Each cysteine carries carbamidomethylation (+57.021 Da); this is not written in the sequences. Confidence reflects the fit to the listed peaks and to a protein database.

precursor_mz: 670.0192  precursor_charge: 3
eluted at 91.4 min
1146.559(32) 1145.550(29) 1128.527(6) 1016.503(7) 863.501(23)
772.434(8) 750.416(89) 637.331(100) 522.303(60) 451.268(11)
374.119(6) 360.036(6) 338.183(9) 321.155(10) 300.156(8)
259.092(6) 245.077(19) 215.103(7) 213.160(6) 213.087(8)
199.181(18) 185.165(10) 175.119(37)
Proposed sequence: IKVNSMVDEEIIDALYR, confident, 99%
PTMs: none
Explained intensity: 90%
Backbone bonds with an ion: 9 of 16
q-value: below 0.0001
Residues the ladder does not order: I1-V7, D8-E9
Annotation: 637.33 y5, 750.42 y6, 522.30 y4, 175.12 y1, 1146.56 b10 13C, 1145.55 b10, 863.50 y7, 245.08 int DE, 451.27 y3, 321.16 y2-NH3, 338.18 y2, 300.16 int IDA, 772.43 b7, 1016.50 b9, 215.10 int VD, 1128.53 b10-NH3, 374.12 int DEE, 259.09 int EE

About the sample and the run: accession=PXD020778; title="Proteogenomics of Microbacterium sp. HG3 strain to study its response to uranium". The sample was taken from Microbacterium sp. Sample conditions: strain: HG3. The peptides come from proteins digested with trypsin. Source instrument: Q Exactive HF.